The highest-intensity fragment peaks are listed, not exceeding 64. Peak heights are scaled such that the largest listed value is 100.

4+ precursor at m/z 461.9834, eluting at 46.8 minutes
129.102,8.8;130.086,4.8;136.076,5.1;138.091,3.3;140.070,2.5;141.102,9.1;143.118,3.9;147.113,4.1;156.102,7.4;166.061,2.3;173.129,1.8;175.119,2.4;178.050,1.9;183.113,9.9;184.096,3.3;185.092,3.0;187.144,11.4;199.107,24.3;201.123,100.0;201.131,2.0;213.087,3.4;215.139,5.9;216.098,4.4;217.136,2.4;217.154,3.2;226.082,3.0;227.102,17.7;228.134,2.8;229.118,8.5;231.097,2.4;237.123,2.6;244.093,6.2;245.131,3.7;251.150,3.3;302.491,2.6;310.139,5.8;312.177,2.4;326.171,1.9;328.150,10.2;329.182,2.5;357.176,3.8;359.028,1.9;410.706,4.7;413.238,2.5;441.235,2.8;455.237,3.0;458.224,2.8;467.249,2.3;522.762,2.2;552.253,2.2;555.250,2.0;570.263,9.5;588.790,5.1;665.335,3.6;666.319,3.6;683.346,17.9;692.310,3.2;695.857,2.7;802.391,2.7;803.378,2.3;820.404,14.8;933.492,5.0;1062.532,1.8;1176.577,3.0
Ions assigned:
  201.12 a2
  199.11 internal PE-CO
  683.35 y5
  227.10 internal PE
  820.40 y6
  187.14 internal TL-CO
  328.15 internal PET
  570.26 y4
  129.10 y1-H2O
  229.12 b2
  244.09 internal NE
  215.14 internal TL
  310.14 internal PET-H2O
  588.79 y9^2
  933.49 y7
  130.09 y1-NH3
  410.71 y6^2
  216.10 internal NE-CO
  147.11 y1
  357.18 internal LNE
  666.32 y5-NH3
  665.34 y5-H2O
  213.09 internal ET-H2O
  251.15 internal LH
  226.08 internal NE-H2O
  1176.58 y9
  455.24 y3
  458.22 internal ETLN
  441.24 internal LPET
  228.13 internal LN
  802.39 y6-H2O
  329.18 internal TLN
  231.10 internal ET
  467.25 y7^2
  803.38 y6-NH3
  552.25 y4-H2O
  522.76 y8-H2O^2
  326.17 b3
  1062.53 y8
Candidates, best first:
#1 DLPETLNELHLDH(cam)NK (likely)
Precursor neutral mass: 1843.904 Da

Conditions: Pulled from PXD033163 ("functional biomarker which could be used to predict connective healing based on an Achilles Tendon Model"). Sampled organism(s): Homo sapiens. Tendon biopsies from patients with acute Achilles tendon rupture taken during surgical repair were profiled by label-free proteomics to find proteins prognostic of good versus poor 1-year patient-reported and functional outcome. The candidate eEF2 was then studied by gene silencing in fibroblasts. Sample details: material: Achilles tendon biopsy; clinical group: acute Achilles tendon rupture; method: C18 nanoLC, Q Exactive HF, data-dependent HCD. enzyme=trypsin. The method of fragmentation was HCD.